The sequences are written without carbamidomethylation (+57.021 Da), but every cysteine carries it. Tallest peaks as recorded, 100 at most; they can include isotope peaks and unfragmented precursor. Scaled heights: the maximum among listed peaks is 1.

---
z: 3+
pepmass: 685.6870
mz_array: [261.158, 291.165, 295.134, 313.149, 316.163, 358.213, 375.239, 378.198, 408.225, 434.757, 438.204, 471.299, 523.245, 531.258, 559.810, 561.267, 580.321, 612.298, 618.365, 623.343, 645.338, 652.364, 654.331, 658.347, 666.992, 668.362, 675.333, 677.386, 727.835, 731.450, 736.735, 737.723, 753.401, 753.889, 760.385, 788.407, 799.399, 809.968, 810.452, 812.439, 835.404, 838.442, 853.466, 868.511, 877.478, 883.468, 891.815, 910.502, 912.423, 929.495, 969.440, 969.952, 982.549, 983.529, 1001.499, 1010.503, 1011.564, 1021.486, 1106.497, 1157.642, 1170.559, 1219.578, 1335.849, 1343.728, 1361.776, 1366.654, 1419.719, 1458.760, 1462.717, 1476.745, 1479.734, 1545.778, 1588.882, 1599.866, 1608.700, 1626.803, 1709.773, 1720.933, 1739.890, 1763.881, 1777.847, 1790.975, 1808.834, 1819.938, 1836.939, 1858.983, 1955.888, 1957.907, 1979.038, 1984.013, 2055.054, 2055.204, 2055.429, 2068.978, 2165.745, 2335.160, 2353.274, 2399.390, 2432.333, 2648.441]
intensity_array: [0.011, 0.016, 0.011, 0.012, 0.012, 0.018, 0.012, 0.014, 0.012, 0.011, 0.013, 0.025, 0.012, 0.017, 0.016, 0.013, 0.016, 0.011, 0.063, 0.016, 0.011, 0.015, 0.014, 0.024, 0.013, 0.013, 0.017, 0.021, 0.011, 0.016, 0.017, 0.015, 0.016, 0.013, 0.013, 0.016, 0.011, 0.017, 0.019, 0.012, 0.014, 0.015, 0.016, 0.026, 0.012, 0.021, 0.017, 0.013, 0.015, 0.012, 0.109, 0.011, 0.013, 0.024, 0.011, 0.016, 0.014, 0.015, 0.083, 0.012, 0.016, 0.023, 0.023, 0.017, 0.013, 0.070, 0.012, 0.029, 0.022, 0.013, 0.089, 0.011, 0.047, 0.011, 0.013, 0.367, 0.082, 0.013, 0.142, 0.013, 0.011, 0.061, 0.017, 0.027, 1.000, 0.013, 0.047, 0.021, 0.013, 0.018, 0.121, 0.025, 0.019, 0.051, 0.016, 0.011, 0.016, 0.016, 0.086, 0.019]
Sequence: AFPLFLFLHGGYWQSGSK, probability 0.99
Formula: C102H139N23O23 | Monoisotopic mass: 2054.0414 Da | Explained intensity: 60% | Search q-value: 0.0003 | Protein: Kynurenine formamidase (Afmid, Q8K4H1) | Residues: 85-102 | Species: Mus musculus
Labelled peaks:
internal-LF	261.158
y3	291.165
b3	316.163
internal-FPL	358.213
y4	378.198
internal-FLF	408.225
internal-PLFL	471.299
internal-PLFLF	618.365
internal-PLFLFL	731.450
y8	912.423
y9	969.440
y10	1106.497
y11	1219.578
y12	1366.654
y13-NH3	1462.717
y13	1479.734
y14	1626.803
y15	1739.890
y16	1836.939
y17	1984.013
precursor	2055.054

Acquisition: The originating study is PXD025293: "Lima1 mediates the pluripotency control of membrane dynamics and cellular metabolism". The sample was obtained from Mus musculus. Recorded for this sample: treatment: proximity-dependent biotinylation of Lima1 interactors; extract: anti-biotin antibody enrichment of biotinylated peptides. The digesting enzyme was trypsin. Spectra from timsTOF Pro. Where isotope peaks gave a fragment's charge, it was converted to its singly charged m/z.